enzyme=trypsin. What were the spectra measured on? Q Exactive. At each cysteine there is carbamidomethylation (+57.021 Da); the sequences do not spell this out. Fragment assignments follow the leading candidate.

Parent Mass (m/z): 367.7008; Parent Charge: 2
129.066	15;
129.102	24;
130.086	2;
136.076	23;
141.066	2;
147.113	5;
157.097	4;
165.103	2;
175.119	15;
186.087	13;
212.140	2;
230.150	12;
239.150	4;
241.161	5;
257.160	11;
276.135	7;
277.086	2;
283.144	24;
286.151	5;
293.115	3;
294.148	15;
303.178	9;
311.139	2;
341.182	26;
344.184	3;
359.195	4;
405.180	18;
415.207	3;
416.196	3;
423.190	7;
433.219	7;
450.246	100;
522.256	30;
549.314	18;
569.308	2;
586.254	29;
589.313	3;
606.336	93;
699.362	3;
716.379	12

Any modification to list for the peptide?
Negative.

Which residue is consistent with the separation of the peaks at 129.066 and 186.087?
gap=57.021; residue=glycine (G); residue mass=57.021

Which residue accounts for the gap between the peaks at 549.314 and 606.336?
A gap of 57.022 fits glycine (G), residue mass 57.021.

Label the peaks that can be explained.
b2: 129.066
GV-28 internal: 129.102
GV internal: 157.097
y1: 175.119
b3: 186.087
FQ internal: 276.135
y2-17: 286.151
y2: 303.178
y3-17: 433.219
y3: 450.246
y4: 549.314
y5-17: 589.313
y5: 606.336

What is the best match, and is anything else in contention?
GAGVFQR [near certain, 99%]

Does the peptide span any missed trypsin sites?
Zero missed sites.

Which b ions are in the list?
b2 and b3.

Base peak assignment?
That peak, m/z 450.246, is y3: the last 3 residues (FQR), charge 1+.